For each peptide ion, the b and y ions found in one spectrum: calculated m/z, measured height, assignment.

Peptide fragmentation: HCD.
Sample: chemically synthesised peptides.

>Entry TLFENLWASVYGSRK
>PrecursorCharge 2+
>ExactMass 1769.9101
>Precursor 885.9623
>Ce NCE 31
mz|Relative intensity|annotation
147.113|3|y1
215.139|34|b2
303.214|1|y2
362.207|14|b3
390.246|3|y3
447.267|18|y4
491.250|8|b4
605.293|9|b5
610.331|26|y5
640.841|6|y11(2+)
705.362|8|y12(2+)
709.399|11|y6
718.377|16|b6
778.896|32|y13(2+)
796.431|47|y7
835.438|4|y14(2+)
867.468|79|y8
904.456|4|b7
975.493|3|b8
1053.548|100|y9
1166.632|23|y10
1280.675|27|y11
1409.717|15|y12
1556.786|12|y13

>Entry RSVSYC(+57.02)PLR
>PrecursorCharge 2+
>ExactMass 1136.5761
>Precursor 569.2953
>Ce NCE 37
mz|Relative intensity|annotation
175.119|100|y1
244.140|4|b2
288.203|2|y2
297.156|6|b5(2+)
343.209|3|b3
377.171|8|b6(2+)
385.256|17|y3
430.241|13|b4
482.239|1|b8(2+)
545.286|11|y4
593.304|42|b5
753.335|54|b6
795.382|28|y6
850.388|4|b7
894.450|24|y7
963.472|20|b8
981.482|46|y8

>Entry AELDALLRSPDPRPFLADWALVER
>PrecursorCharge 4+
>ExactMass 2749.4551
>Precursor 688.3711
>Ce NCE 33
mz|Relative intensity|annotation
175.119|5|y1
201.087|14|b2
304.162|2|y2
403.230|7|y3
516.314|11|y4
587.351|8|y5
773.430|7|y6
785.430|100|y13(2+)
850.799|2|y22(3+)
888.457|2|y7
959.495|1|y8
989.523|4|b18(2+)
1181.616|11|b11
1316.700|3|y11

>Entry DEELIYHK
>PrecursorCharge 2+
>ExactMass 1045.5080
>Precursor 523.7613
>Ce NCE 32
mz|Relative intensity|annotation
147.113|14|y1
245.077|100|b2
280.663|2|y4(2+)
284.172|53|y2
337.205|3|y5(2+)
374.119|61|b3
401.727|6|y6(2+)
447.235|57|y3
466.248|5|y7(2+)
487.203|19|b4
560.319|51|y4
600.288|3|b5
673.403|59|y5
802.446|62|y6
900.410|2|b7

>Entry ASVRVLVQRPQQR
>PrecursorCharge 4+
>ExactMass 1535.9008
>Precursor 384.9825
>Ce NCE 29
mz|Relative intensity|annotation
159.076|2|b2
175.119|3|y1
406.728|8|y6(2+)
414.246|2|b4
427.266|4|b8(2+)
456.262|14|y7(2+)
460.285|40|y11(3+)
489.295|100|y12(3+)
512.804|4|y8(2+)
513.314|4|b5
528.289|4|y4
562.338|3|y9(2+)
626.398|1|b6

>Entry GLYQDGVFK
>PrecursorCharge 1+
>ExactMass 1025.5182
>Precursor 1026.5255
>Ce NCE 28
mz|Relative intensity|annotation
147.113|4|y1
171.113|1|b2
294.181|25|y2
334.176|8|b3
393.250|10|y3
450.271|100|y4
462.235|6|b4
565.298|46|y5
577.262|11|b5
634.283|14|b6
693.357|27|y6
733.352|43|b7
856.420|37|y7
880.420|13|b8
969.504|3|y8

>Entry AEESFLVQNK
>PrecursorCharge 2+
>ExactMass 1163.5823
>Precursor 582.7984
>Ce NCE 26
mz|Relative intensity|annotation
147.113|25|y1
201.087|100|b2
261.156|22|y2
330.130|16|b3
389.214|41|y3
417.162|16|b4
482.759|15|y8(2+)
488.283|53|y4
547.280|10|y9(2+)
601.367|52|y5
677.314|28|b6
748.435|34|y6
776.383|17|b7
835.467|60|y7
904.441|8|b8
964.510|85|y8

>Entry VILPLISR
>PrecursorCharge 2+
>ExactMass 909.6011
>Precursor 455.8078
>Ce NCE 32
mz|Relative intensity|annotation
175.119|5|y1
213.160|45|b2
262.151|3|y2
293.190|32|y5(2+)
326.244|2|b3
349.732|3|y6(2+)
375.235|11|y3
488.319|13|y4
585.372|100|y5
698.456|53|y6
811.540|6|y7

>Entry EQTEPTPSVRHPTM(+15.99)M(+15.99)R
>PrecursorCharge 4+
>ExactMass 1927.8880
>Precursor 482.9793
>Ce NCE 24
mz|Relative intensity|annotation
258.108|4|b2
334.149|5|y5(2+)
415.206|24|y10(3+)
448.889|3|y11(3+)
481.239|100|y12(3+)
488.199|2|b4
524.254|4|y13(3+)
557.936|9|y14(3+)
573.779|3|y9(2+)
622.305|65|y10(2+)
672.829|4|y11(2+)
721.356|24|y12(2+)

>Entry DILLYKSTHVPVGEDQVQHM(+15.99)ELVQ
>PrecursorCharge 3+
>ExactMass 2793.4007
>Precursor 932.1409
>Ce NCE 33
mz|Relative intensity|annotation
147.076|74|y1
229.118|100|b2
246.145|27|y2
342.202|93|b3
359.229|2|y3
455.286|27|b4
536.295|47|b9(2+)
585.830|13|b10(2+)
618.350|7|b5
683.890|2|b12(2+)
772.366|8|y6
812.885|2|y14(2+)
833.477|3|b7
834.436|3|b15(2+)
934.524|9|b8
1071.583|12|b9
1080.558|2|b19(2+)
1170.652|29|b10
1218.597|5|b21(2+)
1275.139|2|b22(2+)
1324.673|5|b23(2+)

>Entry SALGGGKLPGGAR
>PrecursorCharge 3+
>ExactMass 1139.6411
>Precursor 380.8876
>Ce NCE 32
mz|Relative intensity|annotation
159.076|16|b2
175.119|6|y1
229.130|8|y5(2+)
272.160|1|b3
303.178|2|y3
360.199|10|y4
378.230|1|y8(2+)
406.741|3|y9(2+)
435.251|24|y10(2+)
457.252|100|y5
491.793|5|y11(2+)
570.336|22|y6
698.431|1|y7
812.474|1|y9
869.495|2|y10

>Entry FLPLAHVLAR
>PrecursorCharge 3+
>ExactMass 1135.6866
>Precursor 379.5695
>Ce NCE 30
mz|Relative intensity|annotation
175.119|23|y1
229.658|2|y4(2+)
246.156|16|y2
261.160|15|b2
298.187|83|y5(2+)
333.706|64|y6(2+)
359.240|55|y3
390.248|47|y7(2+)
438.774|96|y8(2+)
458.309|71|y4
495.316|2|y9(2+)
595.367|59|y5
666.405|100|y6
779.489|32|y7